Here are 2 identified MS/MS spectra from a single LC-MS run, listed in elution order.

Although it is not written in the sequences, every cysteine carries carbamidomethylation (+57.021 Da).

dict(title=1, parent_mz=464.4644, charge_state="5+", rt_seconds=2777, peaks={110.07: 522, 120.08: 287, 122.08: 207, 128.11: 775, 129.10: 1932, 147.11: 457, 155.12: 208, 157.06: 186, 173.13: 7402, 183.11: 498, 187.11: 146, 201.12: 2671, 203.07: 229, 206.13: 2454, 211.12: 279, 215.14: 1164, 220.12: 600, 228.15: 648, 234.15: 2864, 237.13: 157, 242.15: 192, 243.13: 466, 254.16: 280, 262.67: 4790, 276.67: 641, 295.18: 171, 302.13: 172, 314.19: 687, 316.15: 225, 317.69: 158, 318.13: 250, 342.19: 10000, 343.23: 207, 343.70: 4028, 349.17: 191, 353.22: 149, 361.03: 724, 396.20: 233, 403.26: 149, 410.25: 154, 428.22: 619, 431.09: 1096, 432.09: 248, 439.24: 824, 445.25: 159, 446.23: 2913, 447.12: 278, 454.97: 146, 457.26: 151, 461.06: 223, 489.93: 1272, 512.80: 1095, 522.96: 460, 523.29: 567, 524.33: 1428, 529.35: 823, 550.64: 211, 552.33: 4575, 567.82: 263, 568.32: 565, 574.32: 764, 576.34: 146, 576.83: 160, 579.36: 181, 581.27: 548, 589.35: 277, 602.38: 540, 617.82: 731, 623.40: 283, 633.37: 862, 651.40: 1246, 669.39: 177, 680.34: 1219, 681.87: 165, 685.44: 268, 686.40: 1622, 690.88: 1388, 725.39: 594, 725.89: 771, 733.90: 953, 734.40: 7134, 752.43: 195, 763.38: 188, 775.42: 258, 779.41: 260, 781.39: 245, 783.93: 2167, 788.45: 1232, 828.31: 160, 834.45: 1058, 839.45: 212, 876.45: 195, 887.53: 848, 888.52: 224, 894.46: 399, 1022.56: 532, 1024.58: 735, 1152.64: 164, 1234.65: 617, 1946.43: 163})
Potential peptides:
1. ARNPLVTVSDLQHVTLKPN[+0.9840]SK 99%
Formula: C101H172N30O32
Bond coverage: 18 of 20
From protein: Proline-rich protein 11 (PRR11, Q96HE9)
Location: 255-275
Protein's organism: Homo sapiens
Observed mass: 2317.286 Da
Residues whose order the peaks leave open: A1-R2, T15-L16
Fragment ions:
ion	m/z
b_3	342.19
int VT-28	173.13
y_13^2	734.40
b_5	552.33
y_4	446.23
y_2	234.15
int VT	201.12
y_14^2	783.93
y_1-18	129.10
a_5	524.33
y_12^2	690.88
y_13^3	489.93
b_6	651.40
y_7	788.45
int TL	215.14
y_9^2	512.80
y_15^2	834.45
y_11^2	633.37
y_8	887.53
b_4	439.24
y_13-18^2 isotope	725.89
y_5	574.32
y_9	1024.58
a_3	314.19
b_2	228.15
b_5^2	276.67
y_4-18	428.22
b_4^2	220.12
y_13-18^2	725.39
y_10-17^2	568.32
immonium H	110.07
int VT-18	183.11
y_14^3	522.96
y_1	147.11
a_6	623.40
b_2-17	211.12
y_10-18^2	567.82
y_14-17^2	775.42
int SD	203.07
int SDL	316.15
precursor-17^5	461.06
int LQ	242.15
y_3	349.17
y_6-18	669.39
int VSD	302.13
y_12-18^2	681.87
y_10	1152.64
y_10^2	576.83
b_6-17^2	317.69
int HV	237.13
int VS	187.11

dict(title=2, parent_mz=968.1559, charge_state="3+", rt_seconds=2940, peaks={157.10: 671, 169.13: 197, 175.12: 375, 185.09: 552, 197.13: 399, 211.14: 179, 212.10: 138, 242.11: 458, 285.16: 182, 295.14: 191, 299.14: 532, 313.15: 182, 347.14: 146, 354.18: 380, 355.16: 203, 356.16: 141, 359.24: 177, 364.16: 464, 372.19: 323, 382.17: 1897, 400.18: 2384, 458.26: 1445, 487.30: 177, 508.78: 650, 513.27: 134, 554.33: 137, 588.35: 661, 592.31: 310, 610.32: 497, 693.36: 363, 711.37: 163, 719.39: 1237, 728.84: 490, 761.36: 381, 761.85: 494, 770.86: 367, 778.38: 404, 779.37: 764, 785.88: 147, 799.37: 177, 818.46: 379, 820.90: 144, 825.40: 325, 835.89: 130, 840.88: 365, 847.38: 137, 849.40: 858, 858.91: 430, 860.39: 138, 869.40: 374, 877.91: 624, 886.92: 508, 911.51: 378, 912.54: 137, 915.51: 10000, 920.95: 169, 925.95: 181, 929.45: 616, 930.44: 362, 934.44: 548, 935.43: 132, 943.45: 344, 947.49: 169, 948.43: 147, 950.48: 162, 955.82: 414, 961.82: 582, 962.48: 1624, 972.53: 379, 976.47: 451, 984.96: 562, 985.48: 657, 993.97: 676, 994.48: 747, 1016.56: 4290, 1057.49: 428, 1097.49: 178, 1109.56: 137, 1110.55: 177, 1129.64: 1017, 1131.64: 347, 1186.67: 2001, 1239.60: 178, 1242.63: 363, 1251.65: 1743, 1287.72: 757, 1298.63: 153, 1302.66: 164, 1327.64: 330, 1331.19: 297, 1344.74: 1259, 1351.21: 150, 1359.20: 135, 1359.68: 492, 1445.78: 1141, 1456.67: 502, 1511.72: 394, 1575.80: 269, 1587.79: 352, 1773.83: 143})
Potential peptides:
1. SPGGTPLTNKENMETGTGLTPVMTQALR at M+1 90%
Formula: C121H205N35O43S2
Bond coverage: 21 of 27
From protein: Proline-rich protein 11 (PRR11, Q96HE9)
Location: 307-334
Protein's organism: Homo sapiens
Observed mass: 2901.446 Da (M+1 peak)
Residues whose order the peaks leave open: S1-P2, P6-L7, K10-M13, A26-L27
Fragment ions:
ion	m/z
y_8	915.51
y_9	1016.56
b_5	400.18
y_11	1186.67
b_5-18	382.17
y_23^2	1251.65
y_8^2	458.26
y_13	1344.74
y_6	719.39
y_14	1445.78
y_10	1129.64
b_17-18^2	849.40
b_15^2	779.37
y_12	1287.72
b_20^2	993.97
a_2	157.10
y_5	588.35
b_20-17^2	985.48
y_9^2	508.78
b_18-18^2	877.91
precursor-18^3	961.82
b_20-18^2	984.96
b_2	185.09
b_19-18^2	934.44
b_4	299.14
b_18^2	886.92
b_14	1456.67
b_7	610.32
b_14^2	728.84
b_3	242.11
int PV	197.13
y_7	818.46
y_1	175.12
b_15-17^2	770.86
y_23-18^2	1242.63
b_8-18	693.36
b_19^2	943.45
b_13	1327.64
b_9	825.40
a_5	372.19
b_7-18	592.31
int PV-28	169.13
int PGGT	313.15
int PL	211.14
y_3	359.24
y_4	487.30
b_16-17^2	799.37
b_8	711.37
b_26-18^2	1298.63
int PGG	212.10
int PLTNK	554.33
y_26^2	1359.20

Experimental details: Sampled organism(s): Homo sapiens. Peptides were generated by digestion with trypsin. Fragmentation | HCD.